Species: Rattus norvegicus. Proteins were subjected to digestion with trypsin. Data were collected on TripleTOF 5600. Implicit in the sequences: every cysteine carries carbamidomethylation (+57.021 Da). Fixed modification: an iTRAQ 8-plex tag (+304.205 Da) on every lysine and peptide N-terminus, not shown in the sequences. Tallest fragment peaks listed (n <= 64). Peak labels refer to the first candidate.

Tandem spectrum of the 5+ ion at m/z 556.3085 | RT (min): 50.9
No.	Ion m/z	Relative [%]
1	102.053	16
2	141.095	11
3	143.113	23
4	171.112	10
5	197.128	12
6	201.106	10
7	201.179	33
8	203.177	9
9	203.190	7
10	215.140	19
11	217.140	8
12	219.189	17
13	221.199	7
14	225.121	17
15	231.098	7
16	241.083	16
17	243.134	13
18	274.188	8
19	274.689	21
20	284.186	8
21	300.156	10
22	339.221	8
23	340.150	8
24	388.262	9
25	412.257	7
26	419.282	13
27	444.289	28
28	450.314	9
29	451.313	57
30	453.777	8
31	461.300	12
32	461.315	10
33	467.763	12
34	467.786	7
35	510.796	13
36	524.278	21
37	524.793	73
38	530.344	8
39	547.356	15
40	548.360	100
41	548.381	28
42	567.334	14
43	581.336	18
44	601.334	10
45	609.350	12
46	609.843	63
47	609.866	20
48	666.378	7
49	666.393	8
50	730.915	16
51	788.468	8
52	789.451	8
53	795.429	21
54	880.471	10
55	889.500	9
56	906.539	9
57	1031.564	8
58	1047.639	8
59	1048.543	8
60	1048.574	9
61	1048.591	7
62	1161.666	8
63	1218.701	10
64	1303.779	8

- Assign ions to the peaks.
  274.689 (y2^2), 300.156 (int GLE), 451.313 (y1), 461.315 (b1), 524.793 (b6^2), 548.381 (y2), 581.336 (b7^2), 601.334 (b8-17^2), 609.843 (b8^2), 666.393 (b9^2), 730.915 (b10^2), 788.468 (b4-18), 789.451 (b4-17), 795.429 (b11^2), 880.471 (b13^2), 1031.564 (b6-17), 1048.591 (b6), 1161.666 (b7), 1218.701 (b8)

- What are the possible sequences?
  RPFTQNLGLEELGIELDPK, probability 99%

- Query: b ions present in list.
  b1, b6, b7, b8, b9, b10, b11 and b13.

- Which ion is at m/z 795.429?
  m/z 795.429 is assigned as b11^2, that is, the first 11 residues (RPFTQNLGLEE), charge 2+.

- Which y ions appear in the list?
  y1 and y2.